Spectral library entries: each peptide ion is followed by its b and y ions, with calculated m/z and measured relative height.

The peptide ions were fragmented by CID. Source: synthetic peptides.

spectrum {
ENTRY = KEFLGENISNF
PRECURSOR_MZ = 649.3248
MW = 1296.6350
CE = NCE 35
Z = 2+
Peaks
258.14   7 = b2,
280.13   24 = y2,
367.16   35 = y3,
405.21   21 = b3,
409.71   2 = b7(2+),
466.25   9 = b8(2+),
480.25   11 = y4,
509.76   11 = b9(2+),
518.30   62 = b4,
566.79   85 = b10(2+),
575.32   27 = b5,
594.29   31 = y5,
704.36   54 = b6,
723.33   6 = y6,
780.35   34 = y7,
818.40   21 = b7,
893.44   22 = y8,
931.49   100 = b8,
1018.52   57 = b9,
1040.50   8 = y9,
1132.56   19 = b10
}

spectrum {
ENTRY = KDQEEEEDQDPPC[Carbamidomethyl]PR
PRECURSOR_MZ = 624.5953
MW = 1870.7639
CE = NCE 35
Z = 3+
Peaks
244.13   22 = b2,
272.17   33 = y2,
313.66   100 = y5(2+),
371.17   11 = y6(2+),
372.19   11 = b3,
380.16   11 = b6(2+),
432.20   11 = y3,
492.71   22 = y8(2+),
501.23   22 = b4,
502.20   22 = b8(2+),
529.26   67 = y4,
557.24   56 = y9(2+),
566.23   56 = b9(2+),
630.27   11 = b5,
672.27   22 = b11(2+),
741.33   67 = y6,
759.32   33 = b6,
800.81   67 = b13(2+),
814.83   44 = y13(2+),
849.33   22 = b14(2+),
872.34   11 = y14(2+),
888.36   44 = b7,
1003.39   22 = b8,
1246.47   44 = b10
}

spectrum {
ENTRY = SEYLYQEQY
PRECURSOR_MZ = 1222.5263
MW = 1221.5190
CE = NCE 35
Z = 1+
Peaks
380.15   2 = b3,
439.18   3 = y3,
493.23   9 = b4,
567.24   23 = y4,
656.29   13 = b5,
730.30   24 = y5,
784.35   37 = b6,
843.39   15 = y6,
913.39   67 = b7,
1006.45   12 = y7,
1041.45   100 = b8
}

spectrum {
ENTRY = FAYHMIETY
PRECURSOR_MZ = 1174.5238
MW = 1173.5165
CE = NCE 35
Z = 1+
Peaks
382.18   2 = b3,
519.24   16 = b4,
650.28   71 = b5,
656.30   2 = y5,
763.36   90 = b6,
793.35   21 = y6,
892.40   100 = b7,
956.42   12 = y7,
993.45   82 = b8
}